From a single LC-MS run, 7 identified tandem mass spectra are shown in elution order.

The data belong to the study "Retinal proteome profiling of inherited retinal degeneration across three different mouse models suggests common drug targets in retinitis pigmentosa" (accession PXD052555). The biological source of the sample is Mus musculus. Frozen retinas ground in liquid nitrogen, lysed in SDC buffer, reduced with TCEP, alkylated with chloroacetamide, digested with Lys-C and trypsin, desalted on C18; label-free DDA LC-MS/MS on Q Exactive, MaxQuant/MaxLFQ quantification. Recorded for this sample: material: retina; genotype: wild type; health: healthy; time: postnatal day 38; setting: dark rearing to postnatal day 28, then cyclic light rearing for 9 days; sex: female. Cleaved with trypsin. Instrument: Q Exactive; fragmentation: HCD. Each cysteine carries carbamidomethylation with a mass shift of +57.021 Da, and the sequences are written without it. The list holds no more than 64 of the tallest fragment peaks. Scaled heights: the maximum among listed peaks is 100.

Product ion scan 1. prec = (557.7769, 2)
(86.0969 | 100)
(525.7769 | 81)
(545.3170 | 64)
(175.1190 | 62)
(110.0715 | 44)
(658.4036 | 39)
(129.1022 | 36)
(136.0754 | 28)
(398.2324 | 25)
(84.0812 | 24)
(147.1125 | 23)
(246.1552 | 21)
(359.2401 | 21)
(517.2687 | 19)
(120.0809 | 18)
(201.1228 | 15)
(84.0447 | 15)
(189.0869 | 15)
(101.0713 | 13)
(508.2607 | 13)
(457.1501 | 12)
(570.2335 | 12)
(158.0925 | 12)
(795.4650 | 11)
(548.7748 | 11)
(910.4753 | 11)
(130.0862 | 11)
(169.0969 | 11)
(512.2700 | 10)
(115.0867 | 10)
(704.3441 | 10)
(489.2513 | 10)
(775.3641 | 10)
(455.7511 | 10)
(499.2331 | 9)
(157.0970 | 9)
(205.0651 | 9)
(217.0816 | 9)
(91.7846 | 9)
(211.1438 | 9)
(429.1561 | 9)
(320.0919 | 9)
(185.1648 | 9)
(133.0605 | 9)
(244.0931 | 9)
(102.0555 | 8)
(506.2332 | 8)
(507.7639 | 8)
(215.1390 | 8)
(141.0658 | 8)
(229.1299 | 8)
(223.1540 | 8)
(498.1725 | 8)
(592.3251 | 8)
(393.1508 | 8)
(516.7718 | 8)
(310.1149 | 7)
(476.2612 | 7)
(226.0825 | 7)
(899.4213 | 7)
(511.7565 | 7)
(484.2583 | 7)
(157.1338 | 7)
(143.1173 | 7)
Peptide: M[+15.9949]GDHLWIAR [99%]
Mods: oxidation on M1
Monoisotopic mass: 1113.5389 Da
Mass error: +0.3 ppm
Protein match: Glutamine synthetase (Glul, P15105)
Location: 214-222
Neutral mass: 1113.539 Da
Annotated peaks:
L/I immonium 86.0969
precursor-CH4SO^2 525.7769
y4 545.3170
y1 175.1190
H immonium 110.0715
y5 658.4036
y6^2 398.2324
y2 246.1552
y3 359.2401
b4 457.1501
b5 570.2335
y1-NH3 158.0925
y6 795.4650
precursor-H2O^2 548.7748
y7 910.4753
y7^2 455.7511
b2 205.0651
a4 429.1561
b3 320.0919
b5-CH4SO 506.2332
b2-CH4SO 141.0658
y2-NH3 229.1299
b4-CH4SO 393.1508
int. GDH 310.1149
y8^2 484.2583

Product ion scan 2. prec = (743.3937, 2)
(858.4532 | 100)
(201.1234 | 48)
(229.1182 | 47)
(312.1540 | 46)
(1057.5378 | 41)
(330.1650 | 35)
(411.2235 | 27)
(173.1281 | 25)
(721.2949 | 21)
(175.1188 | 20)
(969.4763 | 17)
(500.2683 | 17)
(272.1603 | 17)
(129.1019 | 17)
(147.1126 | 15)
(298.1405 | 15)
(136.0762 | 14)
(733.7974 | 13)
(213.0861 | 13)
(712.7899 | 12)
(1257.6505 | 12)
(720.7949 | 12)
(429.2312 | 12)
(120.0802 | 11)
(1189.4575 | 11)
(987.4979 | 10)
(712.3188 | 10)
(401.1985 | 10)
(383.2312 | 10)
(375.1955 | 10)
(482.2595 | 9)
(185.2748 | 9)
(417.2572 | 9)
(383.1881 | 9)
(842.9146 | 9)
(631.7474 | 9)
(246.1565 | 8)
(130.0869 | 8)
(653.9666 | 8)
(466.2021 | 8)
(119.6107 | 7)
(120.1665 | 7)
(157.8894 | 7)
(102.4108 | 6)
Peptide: VETVAQPAESLVDK [90%]
Mods: none
Monoisotopic mass: 1484.7722 Da
Mass error: +0.4 ppm
Protein match: MKIAA3013 protein (Scaf11, Q6ZPE9)
Location: 822-835
Neutral mass: 1484.773 Da
Annotated peaks:
y8 858.4532
a2 201.1234
b2 229.1182
b3-H2O 312.1540
y10 1057.5378
b3 330.1650
b4-H2O 411.2235
y9-NH3 969.4763
b5 500.2683
int. TVA 272.1603
y1-H2O 129.1019
y1 147.1126
int. PAE 298.1405
y12 1257.6505
b4 429.2312
int. ETVA 401.1985
b5-H2O 482.2595
y1-NH3 130.0869

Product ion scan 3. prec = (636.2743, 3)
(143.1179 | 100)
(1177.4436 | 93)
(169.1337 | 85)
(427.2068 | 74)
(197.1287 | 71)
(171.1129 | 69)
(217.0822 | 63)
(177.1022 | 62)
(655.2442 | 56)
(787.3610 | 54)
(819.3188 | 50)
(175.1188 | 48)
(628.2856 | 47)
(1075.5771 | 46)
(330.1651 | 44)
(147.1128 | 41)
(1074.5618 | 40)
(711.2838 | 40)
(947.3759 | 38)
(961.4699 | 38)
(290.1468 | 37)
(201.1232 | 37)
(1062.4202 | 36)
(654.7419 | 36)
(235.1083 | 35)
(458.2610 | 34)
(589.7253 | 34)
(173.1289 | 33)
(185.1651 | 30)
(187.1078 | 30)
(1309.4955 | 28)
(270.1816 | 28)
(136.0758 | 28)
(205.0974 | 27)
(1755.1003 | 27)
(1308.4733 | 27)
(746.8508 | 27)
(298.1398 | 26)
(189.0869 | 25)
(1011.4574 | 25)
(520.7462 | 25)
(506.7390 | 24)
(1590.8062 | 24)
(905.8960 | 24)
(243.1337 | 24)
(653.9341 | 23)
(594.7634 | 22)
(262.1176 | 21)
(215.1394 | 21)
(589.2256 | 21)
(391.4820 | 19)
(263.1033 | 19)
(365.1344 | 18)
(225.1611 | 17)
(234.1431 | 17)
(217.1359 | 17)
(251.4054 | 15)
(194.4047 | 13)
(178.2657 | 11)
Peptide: GLVSELMDDCSCIHDR [99%]
Mods: only the fixed ones
Monoisotopic mass: 1905.8019 Da
Mass error: -0.4 ppm
Protein match: Gamma-crystallin A (Cryga, P04345)
Location: 100-115
Neutral mass: 1905.801 Da
Annotated peaks:
a2 143.1179
y9 1177.4436
y3 427.2068
b2 171.1129
y10^2+i 655.2442
y6 787.3610
y13^2 819.3188
y1 175.1188
int. SEL 330.1651
y11^2 711.2838
y7 947.3759
y2 290.1468
y8 1062.4202
y10^2 654.7419
b3 270.1816
y3-H2O^2 205.0974
y10 1308.4733
y9^2 589.2256

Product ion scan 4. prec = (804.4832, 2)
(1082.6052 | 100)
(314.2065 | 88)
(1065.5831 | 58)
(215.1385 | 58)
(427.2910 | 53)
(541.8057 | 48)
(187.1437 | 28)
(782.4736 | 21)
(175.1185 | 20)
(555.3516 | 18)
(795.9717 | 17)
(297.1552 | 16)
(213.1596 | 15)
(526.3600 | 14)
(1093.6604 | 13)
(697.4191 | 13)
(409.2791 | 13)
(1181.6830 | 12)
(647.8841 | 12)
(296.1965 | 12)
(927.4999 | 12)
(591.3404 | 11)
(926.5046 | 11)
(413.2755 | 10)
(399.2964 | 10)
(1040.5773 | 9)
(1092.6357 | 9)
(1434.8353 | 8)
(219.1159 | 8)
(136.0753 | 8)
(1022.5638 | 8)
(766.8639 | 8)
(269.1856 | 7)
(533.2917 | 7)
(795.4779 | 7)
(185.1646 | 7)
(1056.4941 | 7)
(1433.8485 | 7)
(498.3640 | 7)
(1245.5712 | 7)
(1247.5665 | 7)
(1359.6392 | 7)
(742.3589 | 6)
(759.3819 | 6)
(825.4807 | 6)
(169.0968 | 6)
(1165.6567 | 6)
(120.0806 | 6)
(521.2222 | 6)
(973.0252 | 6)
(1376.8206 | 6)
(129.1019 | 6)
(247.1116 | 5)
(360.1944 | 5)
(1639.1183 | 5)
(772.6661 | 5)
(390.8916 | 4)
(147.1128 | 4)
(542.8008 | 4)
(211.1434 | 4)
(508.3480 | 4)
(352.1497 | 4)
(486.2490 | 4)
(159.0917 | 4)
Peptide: TLVLVPLLANNRER [90%]
Mods: none
Monoisotopic mass: 1606.9519 Da
Mass error: -0.0 ppm
Protein match: S-arrestin (Sag, P20443)
Location: 278-291
Neutral mass: 1606.952 Da
Annotated peaks:
y9 1082.6052
b3 314.2065
y9-NH3 1065.5831
b2 215.1385
b4 427.2910
y9^2 541.8057
a2 187.1437
y1 175.1185
precursor-NH3^2 795.9717
int. LV 213.1596
b5 526.3600
y12^2 697.4191
b4-H2O 409.2791
y10 1181.6830
y11^2 647.8841
b3-H2O 296.1965
y10^2 591.3404
a4 399.2964
y9-NH3^2 533.2917
precursor-H2O^2 795.4779
int. LV-CO 185.1646
b13 1433.8485
a5 498.3640
y6-NH3 742.3589
y6 759.3819
int. PL 211.1434
b5-H2O 508.3480

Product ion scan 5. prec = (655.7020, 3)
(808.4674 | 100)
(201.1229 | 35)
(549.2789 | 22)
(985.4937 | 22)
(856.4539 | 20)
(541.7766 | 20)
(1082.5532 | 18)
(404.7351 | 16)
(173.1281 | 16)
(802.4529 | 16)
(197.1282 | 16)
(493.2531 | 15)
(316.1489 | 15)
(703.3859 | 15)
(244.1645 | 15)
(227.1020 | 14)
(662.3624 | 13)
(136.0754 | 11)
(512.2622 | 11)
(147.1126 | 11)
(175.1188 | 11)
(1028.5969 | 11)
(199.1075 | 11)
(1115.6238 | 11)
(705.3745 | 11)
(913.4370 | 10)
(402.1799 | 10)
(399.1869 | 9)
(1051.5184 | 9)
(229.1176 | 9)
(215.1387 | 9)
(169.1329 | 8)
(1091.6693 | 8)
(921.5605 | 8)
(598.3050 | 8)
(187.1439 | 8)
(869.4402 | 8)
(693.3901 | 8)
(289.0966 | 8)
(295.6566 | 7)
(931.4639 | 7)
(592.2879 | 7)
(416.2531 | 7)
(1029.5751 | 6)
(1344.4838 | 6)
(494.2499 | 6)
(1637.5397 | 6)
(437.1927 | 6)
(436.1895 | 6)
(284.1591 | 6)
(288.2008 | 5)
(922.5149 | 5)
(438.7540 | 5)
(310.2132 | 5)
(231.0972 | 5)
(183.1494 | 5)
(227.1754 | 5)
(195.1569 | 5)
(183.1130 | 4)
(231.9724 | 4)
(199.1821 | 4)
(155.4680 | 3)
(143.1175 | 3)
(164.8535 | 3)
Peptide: ISDLTICAGLIPSNHLLK [90%]
Mods: only the fixed ones
Monoisotopic mass: 1964.0765 Da
Mass error: +3.9 ppm
Protein match: MAGUK p55 subfamily member 4 (Mpp4, Q6P7F1)
Location: 291-308
Neutral mass: 1964.084 Da
Annotated peaks:
y7 808.4674
b2 201.1229
int. PSNHL 549.2789
y7^2 404.7351
a2 173.1281
b3 316.1489
int. PSNHLL 662.3624
b5-H2O 512.2622
y1 147.1126
b9-H2O 913.4370
int. ICAG 402.1799
y10 1091.6693
y8 921.5605
y3^2 187.1439
int. CAG 289.0966
b9 931.4639
b2-H2O 183.1130

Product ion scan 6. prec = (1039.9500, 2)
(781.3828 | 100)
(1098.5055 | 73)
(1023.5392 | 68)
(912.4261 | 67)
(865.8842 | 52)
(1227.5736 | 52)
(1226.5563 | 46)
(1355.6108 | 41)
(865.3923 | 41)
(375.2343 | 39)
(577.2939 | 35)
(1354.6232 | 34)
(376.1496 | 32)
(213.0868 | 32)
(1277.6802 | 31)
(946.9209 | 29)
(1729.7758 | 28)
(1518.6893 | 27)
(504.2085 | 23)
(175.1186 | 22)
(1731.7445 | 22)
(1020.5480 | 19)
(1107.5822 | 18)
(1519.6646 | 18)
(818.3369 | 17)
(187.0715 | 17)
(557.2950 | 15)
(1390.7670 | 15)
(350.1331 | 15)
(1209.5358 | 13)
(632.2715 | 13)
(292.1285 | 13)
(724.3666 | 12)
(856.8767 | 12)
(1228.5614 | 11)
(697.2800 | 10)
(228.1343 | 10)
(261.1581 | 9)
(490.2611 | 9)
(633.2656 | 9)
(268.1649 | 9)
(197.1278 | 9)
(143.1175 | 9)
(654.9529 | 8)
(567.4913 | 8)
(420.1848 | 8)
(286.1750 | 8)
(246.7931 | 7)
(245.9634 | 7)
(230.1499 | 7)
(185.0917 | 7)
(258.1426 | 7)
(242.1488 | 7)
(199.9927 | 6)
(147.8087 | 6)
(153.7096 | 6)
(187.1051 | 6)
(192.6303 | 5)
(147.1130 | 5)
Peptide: GEYPDYQQWMGFSDSIR [99%]
Mods: none
Monoisotopic mass: 2077.8840 Da
Mass error: +0.7 ppm
Neutral mass: 2077.885 Da
Annotated peaks:
y7 781.3828
y9 1098.5055
y8 912.4261
y10 1226.5563
y14^2 865.3923
y3 375.2343
y5 577.2939
y11 1354.6232
int. YPD 376.1496
int. PD 213.0868
y15^2 946.9209
y14 1729.7758
int. PDYQ 504.2085
y1 175.1186
b2 187.0715
b3 350.1331
y10-NH3 1209.5358
int. PDYQQ 632.2715
int. YQ 292.1285
y6 724.3666
y14-NH3^2 856.8767
y4 490.2611
int. YQQ 420.1848
int. PD-CO 185.0917

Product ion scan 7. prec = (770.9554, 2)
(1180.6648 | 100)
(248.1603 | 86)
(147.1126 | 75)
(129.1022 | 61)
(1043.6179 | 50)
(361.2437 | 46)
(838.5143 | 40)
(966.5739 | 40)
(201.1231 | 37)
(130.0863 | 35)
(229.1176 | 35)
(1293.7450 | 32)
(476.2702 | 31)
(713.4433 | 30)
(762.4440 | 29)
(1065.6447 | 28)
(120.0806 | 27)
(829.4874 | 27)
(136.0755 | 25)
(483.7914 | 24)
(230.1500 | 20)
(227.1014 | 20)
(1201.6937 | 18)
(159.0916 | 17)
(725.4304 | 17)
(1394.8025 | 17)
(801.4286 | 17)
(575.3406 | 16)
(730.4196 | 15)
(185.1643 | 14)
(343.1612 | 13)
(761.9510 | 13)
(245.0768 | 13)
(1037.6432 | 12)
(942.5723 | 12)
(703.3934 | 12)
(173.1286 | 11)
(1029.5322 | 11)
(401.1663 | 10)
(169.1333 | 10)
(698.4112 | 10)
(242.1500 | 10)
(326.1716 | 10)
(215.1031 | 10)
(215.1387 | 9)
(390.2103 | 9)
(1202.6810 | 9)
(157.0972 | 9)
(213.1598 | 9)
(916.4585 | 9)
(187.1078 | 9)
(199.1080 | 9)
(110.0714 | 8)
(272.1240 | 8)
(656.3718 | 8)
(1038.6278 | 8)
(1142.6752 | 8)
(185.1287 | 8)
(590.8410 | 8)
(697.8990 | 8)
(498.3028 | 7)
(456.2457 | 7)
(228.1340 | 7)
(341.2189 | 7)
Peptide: DLLRNLLQVDLTK [99%]
Mods: none
Monoisotopic mass: 1539.8984 Da
Mass error: -1.4 ppm
Neutral mass: 1539.896 Da
Annotated peaks:
b10 1180.6648
y2 248.1603
y1 147.1126
y1-H2O 129.1022
y9 1043.6179
y3 361.2437
b7 838.5143
b8 966.5739
a2 201.1231
y1-NH3 130.0863
b2 229.1176
b11 1293.7450
y4 476.2702
y12^2 713.4433
precursor-NH3^2 762.4440
b9 1065.6447
b8^2 483.7914
y2-H2O 230.1500
b6 725.4304
b12 1394.8025
y5 575.3406
int. QVD 343.1612
precursor-H2O^2 761.9510
a9 1037.6432
y6 703.3934
int. LQ 242.1500
int. VD 215.1031
int. LT 215.1387
int. VD-CO 187.1078
b10^2 590.8410
b12^2 697.8990
b4 498.3028
int. LQVD 456.2457
int. NL 228.1340
int. NLL 341.2189